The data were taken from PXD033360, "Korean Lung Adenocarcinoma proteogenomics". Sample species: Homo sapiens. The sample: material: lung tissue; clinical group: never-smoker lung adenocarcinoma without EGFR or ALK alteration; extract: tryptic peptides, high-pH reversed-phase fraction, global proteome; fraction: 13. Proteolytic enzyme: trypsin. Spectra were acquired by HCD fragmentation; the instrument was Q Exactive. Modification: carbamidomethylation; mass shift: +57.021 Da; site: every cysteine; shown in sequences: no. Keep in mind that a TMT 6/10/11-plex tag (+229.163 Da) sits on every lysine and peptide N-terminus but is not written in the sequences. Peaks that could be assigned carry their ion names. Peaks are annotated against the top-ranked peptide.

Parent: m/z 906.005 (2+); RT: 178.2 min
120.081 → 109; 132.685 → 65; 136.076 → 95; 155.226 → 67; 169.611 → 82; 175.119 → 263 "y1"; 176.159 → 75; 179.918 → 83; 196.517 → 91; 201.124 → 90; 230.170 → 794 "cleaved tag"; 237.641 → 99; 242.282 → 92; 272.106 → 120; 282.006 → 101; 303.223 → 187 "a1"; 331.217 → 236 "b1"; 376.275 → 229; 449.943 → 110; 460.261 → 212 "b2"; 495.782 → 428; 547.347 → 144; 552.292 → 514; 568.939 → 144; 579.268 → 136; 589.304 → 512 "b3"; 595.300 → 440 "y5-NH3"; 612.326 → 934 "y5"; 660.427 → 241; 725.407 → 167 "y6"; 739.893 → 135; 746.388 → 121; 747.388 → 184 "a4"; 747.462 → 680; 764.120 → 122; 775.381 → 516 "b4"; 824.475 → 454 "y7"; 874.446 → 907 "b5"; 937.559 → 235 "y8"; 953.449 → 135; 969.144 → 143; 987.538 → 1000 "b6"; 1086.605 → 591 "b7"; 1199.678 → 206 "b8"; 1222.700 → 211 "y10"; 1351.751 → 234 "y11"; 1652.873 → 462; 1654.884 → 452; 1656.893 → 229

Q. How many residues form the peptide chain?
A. Its length is 13 residues.

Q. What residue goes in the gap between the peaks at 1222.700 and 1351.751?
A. It works out to 129.051, which fits glutamate (E) (residue mass 129.043).

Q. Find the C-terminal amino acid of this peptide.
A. The residue is arginine (R).

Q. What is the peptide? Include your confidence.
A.
1. TEEWVLVLPPWGR, 0.99

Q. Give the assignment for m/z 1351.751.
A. Assignment for m/z 1351.751: y11, i.e. the last 11 residues (EWVLVLPPWGR), charge 1+.